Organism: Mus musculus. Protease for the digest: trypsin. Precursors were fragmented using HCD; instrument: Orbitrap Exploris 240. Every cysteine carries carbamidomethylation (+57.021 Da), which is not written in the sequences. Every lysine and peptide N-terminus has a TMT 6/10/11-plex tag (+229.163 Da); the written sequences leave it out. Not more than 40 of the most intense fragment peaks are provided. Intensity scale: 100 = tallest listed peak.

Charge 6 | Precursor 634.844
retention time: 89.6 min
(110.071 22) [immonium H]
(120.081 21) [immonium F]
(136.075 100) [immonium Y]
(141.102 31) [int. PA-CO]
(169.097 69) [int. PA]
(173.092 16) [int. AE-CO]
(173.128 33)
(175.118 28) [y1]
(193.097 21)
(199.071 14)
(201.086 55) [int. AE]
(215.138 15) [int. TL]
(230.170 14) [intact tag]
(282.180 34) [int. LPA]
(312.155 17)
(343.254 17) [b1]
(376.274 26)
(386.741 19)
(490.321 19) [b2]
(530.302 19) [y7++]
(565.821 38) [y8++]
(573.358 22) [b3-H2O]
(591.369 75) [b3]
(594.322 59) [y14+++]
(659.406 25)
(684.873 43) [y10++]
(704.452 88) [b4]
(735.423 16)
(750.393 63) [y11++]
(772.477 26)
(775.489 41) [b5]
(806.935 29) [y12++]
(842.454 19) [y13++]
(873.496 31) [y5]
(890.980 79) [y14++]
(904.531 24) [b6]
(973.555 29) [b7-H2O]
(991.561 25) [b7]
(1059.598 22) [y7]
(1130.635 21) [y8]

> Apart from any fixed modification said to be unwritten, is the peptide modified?
Nope.

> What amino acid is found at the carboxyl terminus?
R, that is, arginine.

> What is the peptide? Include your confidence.
LFTLAESLGGYESLAELPAIMTHASVPEKDR (secure)

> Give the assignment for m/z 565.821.
m/z: 565.821 | Ion: y8++ | Description: the last 8 residues (ASVPEKDR), charge 2+

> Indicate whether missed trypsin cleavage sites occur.
The peptide has 1, after K29.

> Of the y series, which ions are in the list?
y1, y5, y7, y8, y10, y11, y12, y13 and y14.